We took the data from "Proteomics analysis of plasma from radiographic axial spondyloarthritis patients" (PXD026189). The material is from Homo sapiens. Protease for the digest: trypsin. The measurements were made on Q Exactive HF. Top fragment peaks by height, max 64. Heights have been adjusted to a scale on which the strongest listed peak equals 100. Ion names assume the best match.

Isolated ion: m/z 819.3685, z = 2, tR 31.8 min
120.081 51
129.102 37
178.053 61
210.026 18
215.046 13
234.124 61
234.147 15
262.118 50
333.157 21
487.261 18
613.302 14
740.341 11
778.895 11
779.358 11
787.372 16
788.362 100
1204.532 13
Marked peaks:
234.147,y2 +SK
613.302,y5 +MTF
1204.532,y10
262.118,b2 +NF
333.157,b3 +A
129.102,y1-18
234.124,a2
787.372,precursor-64^2+
120.081,immonium F
Best candidate: NFATSNKM[Oxidation]DMTFSK - 85%
PTMs: oxidation on M8 | Monoisotopic mass: 1636.7225 Da | Error: -0.0 ppm | Backbone bonds with an ion: 5 of 13 | Protein's organism: Homo sapiens | Residues the ladder does not order: N1-F2, S5-D9, M10-F12, S13-K14